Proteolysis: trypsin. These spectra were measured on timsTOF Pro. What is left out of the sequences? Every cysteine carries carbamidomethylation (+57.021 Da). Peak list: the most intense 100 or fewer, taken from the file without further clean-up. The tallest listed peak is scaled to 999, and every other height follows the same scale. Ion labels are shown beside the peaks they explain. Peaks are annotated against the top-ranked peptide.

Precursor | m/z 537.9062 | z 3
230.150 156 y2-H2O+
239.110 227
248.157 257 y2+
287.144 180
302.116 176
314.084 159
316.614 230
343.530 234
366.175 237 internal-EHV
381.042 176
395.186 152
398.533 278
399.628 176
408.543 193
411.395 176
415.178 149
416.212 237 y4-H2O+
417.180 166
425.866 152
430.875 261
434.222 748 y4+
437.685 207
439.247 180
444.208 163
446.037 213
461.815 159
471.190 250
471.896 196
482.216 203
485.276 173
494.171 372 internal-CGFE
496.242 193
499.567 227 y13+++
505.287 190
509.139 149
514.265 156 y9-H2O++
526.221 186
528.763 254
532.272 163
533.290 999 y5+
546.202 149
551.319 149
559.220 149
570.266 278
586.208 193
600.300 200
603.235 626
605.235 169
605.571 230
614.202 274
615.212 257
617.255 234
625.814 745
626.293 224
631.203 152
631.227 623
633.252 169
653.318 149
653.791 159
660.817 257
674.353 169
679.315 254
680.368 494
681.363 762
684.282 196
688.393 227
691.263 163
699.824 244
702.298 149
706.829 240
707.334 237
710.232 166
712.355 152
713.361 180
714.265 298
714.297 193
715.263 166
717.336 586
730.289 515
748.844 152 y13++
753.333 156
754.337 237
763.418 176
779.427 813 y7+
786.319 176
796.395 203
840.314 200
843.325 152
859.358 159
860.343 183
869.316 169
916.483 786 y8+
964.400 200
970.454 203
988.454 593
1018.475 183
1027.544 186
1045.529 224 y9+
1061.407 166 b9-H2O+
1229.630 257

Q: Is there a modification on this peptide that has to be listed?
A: No modification to report.

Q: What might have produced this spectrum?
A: DSCGFEHVFVGETK 0.99